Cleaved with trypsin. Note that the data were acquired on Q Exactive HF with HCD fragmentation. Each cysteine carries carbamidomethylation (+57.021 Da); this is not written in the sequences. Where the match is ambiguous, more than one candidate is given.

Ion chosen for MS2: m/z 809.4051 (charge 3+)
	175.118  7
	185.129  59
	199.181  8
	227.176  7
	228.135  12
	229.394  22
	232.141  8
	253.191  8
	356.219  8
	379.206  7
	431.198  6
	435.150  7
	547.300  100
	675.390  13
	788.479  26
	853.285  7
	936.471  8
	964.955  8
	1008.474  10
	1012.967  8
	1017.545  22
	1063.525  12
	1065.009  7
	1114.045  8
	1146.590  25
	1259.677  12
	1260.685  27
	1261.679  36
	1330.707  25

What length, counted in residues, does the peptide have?
The peptide has 22 residues.

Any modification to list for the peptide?
None to report.

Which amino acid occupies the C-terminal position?
It is arginine (R).

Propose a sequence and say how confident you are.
{"LAINSGDFDYALENDIKPAFGR": 0.99}

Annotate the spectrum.
175.12 y1 +R, 232.14 y2 +G, 379.21 y3 +F, 547.30 y5 +PA, 675.39 y6 +K, 788.48 y7 +I, 1017.55 y9 +ND, 1146.59 y10 +E, 1259.68 y11 +L, 1330.71 y12 +A, 1065.01 y19²⁺, 185.13 b2 +LA, 228.14 int(IN), 435.15 int(GDFD)

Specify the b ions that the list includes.
b2.

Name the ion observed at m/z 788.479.
The identity of the m/z 788.479 peak is y7: the last 7 residues (IKPAFGR), charge 1+.

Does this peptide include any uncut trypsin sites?
There are none.